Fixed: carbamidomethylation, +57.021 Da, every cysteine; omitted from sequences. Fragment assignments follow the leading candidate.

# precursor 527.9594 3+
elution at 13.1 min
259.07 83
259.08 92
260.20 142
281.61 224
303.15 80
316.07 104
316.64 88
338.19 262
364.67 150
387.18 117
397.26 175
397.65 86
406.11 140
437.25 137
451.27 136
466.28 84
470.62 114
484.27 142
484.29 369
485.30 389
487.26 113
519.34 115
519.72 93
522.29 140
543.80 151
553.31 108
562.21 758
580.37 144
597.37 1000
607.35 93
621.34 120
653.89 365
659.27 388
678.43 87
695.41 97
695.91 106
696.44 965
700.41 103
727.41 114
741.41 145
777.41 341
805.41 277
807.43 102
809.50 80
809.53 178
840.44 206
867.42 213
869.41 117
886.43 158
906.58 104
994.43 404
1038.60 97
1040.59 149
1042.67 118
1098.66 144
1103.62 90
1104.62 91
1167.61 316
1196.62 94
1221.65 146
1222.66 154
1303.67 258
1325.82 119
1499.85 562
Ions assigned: 260.20: y2 +LK | 397.26: y3 +H | 484.29: y4 +S | 597.37: y5 +I | 696.44: y6 +V | 809.53: y7 +L | 906.58: y8 +P | 580.37: y10++ +RP | 653.89: y11++ +M[Oxidation] | 727.41: y12++ +M[Oxidation] | 387.18: b6++ | 886.43: b7 +L | 466.28: y4-H2O | 678.43: y6-H2O | 695.41: y12-CH4SO++ | 259.07: b2-NH3 | 406.11: b3-NH3 | 562.21: b4-NH3 | 281.61: b4-NH3++ | 659.27: b5-NH3 | 869.41: b7-NH3 | 1167.61: b10-H2O | 522.29: precursor-NH3+++ | 338.19: internal-ISH | 451.27: internal-ISHL | 695.91: y12-CH4SO++ iso1
Candidate sequences:
* QM[Oxidation]M[Oxidation]RPPLVISHLK (confident, 99%)
Molecular formula: C69H120N20O18S2
Matched intensity: 53%
Bonds covered: 10 of 12
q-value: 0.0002
Stretches of unproven order: R4-P5, L12-K13

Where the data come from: The digestion used trypsin. Instrument of acquisition: timsTOF Pro.